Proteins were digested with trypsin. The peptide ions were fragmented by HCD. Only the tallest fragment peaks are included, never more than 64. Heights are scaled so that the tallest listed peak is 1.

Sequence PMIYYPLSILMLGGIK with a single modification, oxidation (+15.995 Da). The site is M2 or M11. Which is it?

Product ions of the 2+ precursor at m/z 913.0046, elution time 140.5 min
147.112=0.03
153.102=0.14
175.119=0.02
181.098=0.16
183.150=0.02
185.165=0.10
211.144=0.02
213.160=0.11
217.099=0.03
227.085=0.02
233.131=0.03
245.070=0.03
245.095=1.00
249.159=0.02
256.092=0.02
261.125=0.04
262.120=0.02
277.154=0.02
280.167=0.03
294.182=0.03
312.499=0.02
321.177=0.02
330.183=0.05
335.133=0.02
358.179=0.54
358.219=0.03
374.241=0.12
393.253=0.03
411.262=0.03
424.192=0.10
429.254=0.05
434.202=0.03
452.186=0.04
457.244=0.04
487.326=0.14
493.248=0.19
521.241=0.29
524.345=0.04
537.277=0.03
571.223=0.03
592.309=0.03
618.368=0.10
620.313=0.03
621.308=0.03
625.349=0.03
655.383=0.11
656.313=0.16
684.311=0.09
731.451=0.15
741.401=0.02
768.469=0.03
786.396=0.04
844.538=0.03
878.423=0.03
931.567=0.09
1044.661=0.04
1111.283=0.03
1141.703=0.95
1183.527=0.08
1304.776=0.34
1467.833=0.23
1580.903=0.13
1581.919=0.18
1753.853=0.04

The residue carrying it is M2: PM[Oxidation]IYYPLSILMLGGIK. The ions b(2) at 245.095, b(3) at 358.179 and y(11) at 1141.703 fit M2 and not M11.

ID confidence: 99%
Labelled peaks: 147.11 (y(1)), 374.24 (y(4)), 487.33 (y(5)), 618.37 (y(6)), 731.45 (y(7)), 844.54 (y(8)), 931.57 (y(9)), 1044.66 (y(10)), 1141.70 (y(11)), 1304.78 (y(12)), 1467.83 (y(13)), 1580.90 (y(14)), 245.10 (b(2)), 358.18 (b(3)), 521.24 (b(4)), 684.31 (b(5)), 181.10 (b(2)-CH4SO), 227.09 (b(2)-H2O), 294.18 (b(3)-CH4SO), 457.24 (b(4)-CH4SO), 620.31 (b(5)-CH4SO), 217.10 (a(2)), 330.18 (a(3)), 493.25 (a(4)), 656.31 (a(5)), 183.15 (internal PL-CO), 211.14 (internal PL), 233.13 (internal M[Oxidation]I-CO), 249.16 (internal IY-CO), 261.13 (internal M[Oxidation]I), 277.15 (internal IY), 358.22 (internal ILM), 411.26 (internal PLSI), 424.19 (internal M[Oxidation]IY), 524.35 (internal PLSIL), 655.38 (internal PLSILM), 1581.92 (y(14) isotope)